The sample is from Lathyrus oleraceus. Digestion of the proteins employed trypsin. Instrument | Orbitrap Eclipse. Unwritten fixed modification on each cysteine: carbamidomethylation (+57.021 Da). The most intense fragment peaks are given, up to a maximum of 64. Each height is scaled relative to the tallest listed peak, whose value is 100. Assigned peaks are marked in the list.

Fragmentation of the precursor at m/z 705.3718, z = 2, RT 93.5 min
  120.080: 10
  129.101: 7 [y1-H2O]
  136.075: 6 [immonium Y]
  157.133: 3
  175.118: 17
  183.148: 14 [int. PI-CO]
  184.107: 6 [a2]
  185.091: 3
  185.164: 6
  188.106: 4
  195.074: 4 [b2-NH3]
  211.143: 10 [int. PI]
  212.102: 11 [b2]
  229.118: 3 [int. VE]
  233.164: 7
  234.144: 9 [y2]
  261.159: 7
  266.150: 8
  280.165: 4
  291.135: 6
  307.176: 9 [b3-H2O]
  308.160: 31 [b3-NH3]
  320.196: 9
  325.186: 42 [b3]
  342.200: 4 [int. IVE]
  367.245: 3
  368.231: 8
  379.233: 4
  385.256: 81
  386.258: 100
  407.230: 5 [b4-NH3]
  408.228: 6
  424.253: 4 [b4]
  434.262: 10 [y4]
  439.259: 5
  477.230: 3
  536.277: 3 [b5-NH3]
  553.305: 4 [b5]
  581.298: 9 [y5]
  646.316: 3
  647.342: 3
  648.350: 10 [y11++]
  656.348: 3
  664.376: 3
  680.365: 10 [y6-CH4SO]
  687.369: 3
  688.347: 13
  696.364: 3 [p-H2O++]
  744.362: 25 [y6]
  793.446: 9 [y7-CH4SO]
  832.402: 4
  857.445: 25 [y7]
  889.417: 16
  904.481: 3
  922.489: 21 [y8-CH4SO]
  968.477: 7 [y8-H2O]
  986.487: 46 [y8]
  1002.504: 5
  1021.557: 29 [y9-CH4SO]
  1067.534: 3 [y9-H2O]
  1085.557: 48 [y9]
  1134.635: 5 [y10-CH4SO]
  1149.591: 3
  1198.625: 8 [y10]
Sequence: NPIVELYM[+15.9949]SLSK
Match confidence: 0.99
Elemental formula: C63H104N14O20S
Mass error: +1.3 ppm
Intensity explained: 56%
Cleavages seen: 9 of 11
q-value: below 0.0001
Observed mass: 1408.729 Da